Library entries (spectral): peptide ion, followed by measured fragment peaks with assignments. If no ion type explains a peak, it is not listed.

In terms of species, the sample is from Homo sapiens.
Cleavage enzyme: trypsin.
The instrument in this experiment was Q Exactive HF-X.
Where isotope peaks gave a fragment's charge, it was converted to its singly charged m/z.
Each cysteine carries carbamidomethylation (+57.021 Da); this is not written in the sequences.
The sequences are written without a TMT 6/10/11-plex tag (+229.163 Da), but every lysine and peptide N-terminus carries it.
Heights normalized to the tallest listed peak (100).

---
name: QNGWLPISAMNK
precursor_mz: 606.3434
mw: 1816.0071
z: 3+
productMz: [715.37, 230.17, 687.38, 828.46, 529.29, 490.32, 183.15, 376.28, 779.43, 159.09, 621.36, 211.14, 692.40, 358.23, 472.27, 698.35, 104.05]
y: [100, 77, 71, 66, 58, 53, 52, 46, 44, 39, 36, 17, 17, 15, 10, 9, 8]
assignment: ["b4", "intact tag", "a4", "b5", "b3", "y2", "int LP-CO", "y1", "y5", "W immonium", "y3", "int LP", "y4", "b1", "b2", "b4-NH3", "M immonium"]
Certainty: confident, 99%

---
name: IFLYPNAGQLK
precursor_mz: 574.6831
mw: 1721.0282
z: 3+
productMz: [603.41, 376.28, 490.32, 230.17, 489.36, 136.08, 343.26, 212.10, 766.47, 674.44, 120.08, 315.26, 738.48, 283.14, 617.42, 745.48, 186.09, 101.07, 600.39, 184.11]
y: [100, 75, 72, 70, 50, 47, 40, 38, 27, 25, 19, 18, 15, 12, 11, 10, 9, 9, 8, 8]
assignment: ["b3", "y1", "b2", "intact tag", "y2", "Y immonium", "b1", "int PN", "b4", "y4", "F immonium", "a1", "a4", "int PNA", "y3", "y5", "int NA", "Q immonium", "y3-NH3", "int PN-CO"]
Certainty: confident, 99%

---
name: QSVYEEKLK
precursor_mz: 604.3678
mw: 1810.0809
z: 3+
productMz: [230.17, 376.28, 136.08, 358.23, 445.26, 330.23, 489.36, 544.33, 101.07, 846.62]
y: [100, 29, 23, 13, 10, 8, 7, 7, 7, 6]
assignment: ["intact tag", "y1", "Y immonium", "b1", "b2", "a1", "y2", "b3", "Q immonium", "y3"]
Certainty: confident, 99%

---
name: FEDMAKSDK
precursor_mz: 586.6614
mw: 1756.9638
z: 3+
productMz: [230.17, 1757.97, 621.31, 376.28, 1137.67, 1382.70, 578.34, 377.24, 120.08, 506.28, 349.24, 1252.70]
y: [100, 94, 40, 37, 21, 14, 12, 10, 10, 8, 7, 6]
assignment: ["intact tag", "prec", "b3", "y1", "y6", "b8", "y3", "b1", "F immonium", "b2", "a1", "y7"]
Certainty: confident, 99%

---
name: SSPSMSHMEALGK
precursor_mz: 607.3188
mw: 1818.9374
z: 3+
productMz: [110.07, 230.17, 806.39, 433.30, 719.36, 746.46, 617.42, 788.38, 588.32, 546.38, 376.28, 925.44, 404.23, 778.40, 691.37, 104.05, 472.23, 877.50]
y: [100, 64, 45, 33, 20, 20, 19, 19, 17, 17, 13, 12, 11, 11, 9, 9, 7, 5]
assignment: ["H immonium", "intact tag", "b6", "y2", "b5", "y5", "y4", "b6-H2O", "b4", "y3", "y1", "b7-H2O", "b2", "a6", "a5", "M immonium", "b7++", "y6"]
Certainty: confident, 99%

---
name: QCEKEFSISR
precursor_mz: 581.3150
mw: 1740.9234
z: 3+
productMz: [230.17, 175.12, 1133.60, 1280.67, 609.34, 358.23, 1252.68, 1105.61, 158.09, 245.13, 120.08, 1095.64, 112.09, 330.23, 647.30, 462.27, 518.26]
y: [100, 61, 44, 32, 20, 19, 19, 15, 15, 14, 13, 12, 12, 10, 9, 8, 8]
assignment: ["intact tag", "y1", "b5", "b6", "y5", "b1", "a6", "a5", "y1-NH3", "y2-NH3", "F immonium", "y7", "R-NH3 immonium", "a1", "b3", "y4", "b2"]
Certainty: confident, 99%